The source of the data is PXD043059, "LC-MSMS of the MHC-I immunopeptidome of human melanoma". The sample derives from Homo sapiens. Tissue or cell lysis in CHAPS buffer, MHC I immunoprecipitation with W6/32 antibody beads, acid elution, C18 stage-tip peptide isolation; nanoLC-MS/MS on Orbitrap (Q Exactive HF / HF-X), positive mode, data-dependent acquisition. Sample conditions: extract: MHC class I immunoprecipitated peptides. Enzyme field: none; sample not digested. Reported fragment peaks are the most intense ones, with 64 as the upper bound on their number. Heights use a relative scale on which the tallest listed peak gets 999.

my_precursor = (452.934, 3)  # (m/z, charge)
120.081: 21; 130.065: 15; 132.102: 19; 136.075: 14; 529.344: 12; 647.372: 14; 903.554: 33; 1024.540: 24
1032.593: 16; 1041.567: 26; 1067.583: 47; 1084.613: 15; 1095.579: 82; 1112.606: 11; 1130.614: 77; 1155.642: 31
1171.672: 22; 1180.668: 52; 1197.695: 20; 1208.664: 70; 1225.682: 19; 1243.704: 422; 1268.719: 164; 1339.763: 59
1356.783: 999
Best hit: APREAFRGRALL
ID confidence: confident
Other possibilities: -
Modifications: none | Elemental formula: C60H101N21O15 | Calculated mass: 1355.7786 Da | Backbone bonds with an ion: 6 of 11 | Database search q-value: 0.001
Marked peaks:
120.081 → imm(F)
132.102 → y1
529.344 → y5
903.554 → y8
1024.540 → b9-NH3
1032.593 → y9
1041.567 → b9
1084.613 → a10
1095.579 → b10-NH3
1112.606 → b10
1171.672 → y10-NH3
1197.695 → a11
1208.664 → b11-NH3
1225.682 → b11
1268.719 → y11-NH3
1356.783 → p